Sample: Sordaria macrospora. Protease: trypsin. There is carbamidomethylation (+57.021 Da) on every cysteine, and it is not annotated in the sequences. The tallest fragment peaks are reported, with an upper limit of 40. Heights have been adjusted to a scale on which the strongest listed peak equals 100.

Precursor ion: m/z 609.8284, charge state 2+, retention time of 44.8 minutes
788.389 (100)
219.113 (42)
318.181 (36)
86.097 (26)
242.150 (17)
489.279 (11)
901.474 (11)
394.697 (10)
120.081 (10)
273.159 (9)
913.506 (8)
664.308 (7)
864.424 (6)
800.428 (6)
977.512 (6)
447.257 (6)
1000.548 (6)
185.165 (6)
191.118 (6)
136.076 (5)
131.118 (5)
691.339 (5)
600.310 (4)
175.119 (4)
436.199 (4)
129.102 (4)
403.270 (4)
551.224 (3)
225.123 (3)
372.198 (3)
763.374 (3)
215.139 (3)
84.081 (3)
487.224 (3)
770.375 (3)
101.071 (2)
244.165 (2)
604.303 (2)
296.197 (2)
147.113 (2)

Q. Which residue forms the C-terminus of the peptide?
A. The residue is arginine (R).

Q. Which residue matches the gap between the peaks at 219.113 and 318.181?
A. Measured gap 99.068 versus residue mass 99.068: a match to valine (V).

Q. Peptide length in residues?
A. Length: 12 residues.

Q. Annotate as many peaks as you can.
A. 788.389 -> y8; 219.113 -> b2; 318.181 -> b3; 86.097 -> L/I immonium; 489.279 -> y5; 901.474 -> y9; 394.697 -> y8++; 120.081 -> F immonium; 1000.548 -> y10; 191.118 -> a2; 691.339 -> y7; 175.119 -> y1; 770.375 -> y8-H2O; 604.303 -> y6

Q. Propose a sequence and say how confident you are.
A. FAVIPSDTGGVR
Posterior probability: 0.99

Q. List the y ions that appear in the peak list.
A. y1, y5, y6, y7, y8, y9 and y10.

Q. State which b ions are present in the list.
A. b2 and b3.

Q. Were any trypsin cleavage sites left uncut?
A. No missed sites.